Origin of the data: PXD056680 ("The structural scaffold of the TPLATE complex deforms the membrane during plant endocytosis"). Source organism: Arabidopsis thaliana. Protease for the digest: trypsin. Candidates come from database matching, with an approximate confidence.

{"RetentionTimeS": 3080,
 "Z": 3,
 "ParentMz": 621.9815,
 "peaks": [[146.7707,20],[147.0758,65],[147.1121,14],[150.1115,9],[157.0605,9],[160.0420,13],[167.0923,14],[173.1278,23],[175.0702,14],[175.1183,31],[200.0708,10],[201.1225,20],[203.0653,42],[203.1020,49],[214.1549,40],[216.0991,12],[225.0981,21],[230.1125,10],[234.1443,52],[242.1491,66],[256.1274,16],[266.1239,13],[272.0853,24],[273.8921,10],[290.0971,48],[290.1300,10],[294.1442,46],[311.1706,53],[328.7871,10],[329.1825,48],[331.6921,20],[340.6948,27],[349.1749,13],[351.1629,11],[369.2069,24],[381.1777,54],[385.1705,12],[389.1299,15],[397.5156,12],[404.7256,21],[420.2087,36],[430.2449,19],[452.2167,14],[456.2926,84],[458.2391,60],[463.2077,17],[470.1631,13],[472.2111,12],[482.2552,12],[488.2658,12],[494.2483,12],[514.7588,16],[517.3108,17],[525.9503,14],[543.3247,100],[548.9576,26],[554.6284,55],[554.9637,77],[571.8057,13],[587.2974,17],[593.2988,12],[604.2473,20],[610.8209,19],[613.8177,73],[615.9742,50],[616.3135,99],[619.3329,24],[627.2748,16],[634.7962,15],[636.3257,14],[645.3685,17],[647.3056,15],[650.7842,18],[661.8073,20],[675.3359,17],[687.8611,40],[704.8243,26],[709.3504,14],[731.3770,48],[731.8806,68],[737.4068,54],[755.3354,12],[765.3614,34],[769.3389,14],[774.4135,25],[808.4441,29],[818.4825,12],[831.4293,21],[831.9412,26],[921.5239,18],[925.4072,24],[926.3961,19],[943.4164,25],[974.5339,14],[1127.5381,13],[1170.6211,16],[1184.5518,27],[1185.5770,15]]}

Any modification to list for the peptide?
No, none.

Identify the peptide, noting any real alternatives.
1. SDSLSHQTSLAGHSPLAR: firm

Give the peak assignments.
y(1) 175.12 | y(4) 456.29 | y(5) 543.32 | y(6)(2+) 340.69 | y(7) 737.41 | y(7)(2+) 369.21 | y(8) 808.44 | y(8)(2+) 404.73 | y(9) 921.52 | y(12)(2+) 619.33 | y(13)(2+) 687.86 | y(14)(2+) 731.38 | y(16)(2+) 831.43 | y(16)(3+) 554.63 | b(2) 203.07 | b(3) 290.10 | b(6) 627.27 | b(7) 755.34 | b(9) 943.42 | b(9)(2+) 472.21 | b(11) 1127.54 | b(12) 1184.55 | b(14)(2+) 704.82 | y(6)-H2O(2+) 331.69 | y(12)-NH3(2+) 610.82 | b(3)-H2O 272.09 | b(4)-H2O 385.17 | b(9)-H2O 925.41 | b(9)-NH3 926.40 | b(9)-H2O(2+) 463.21 | a(2) 175.07 | p-H2O(3+) 615.97 | p-NH3(3+) 616.31 | internal LAG 242.15 | internal AGH 266.12 | internal SLAG 329.18 | y(16)(3+)+i 554.96 | y(14)(2+)+i 731.88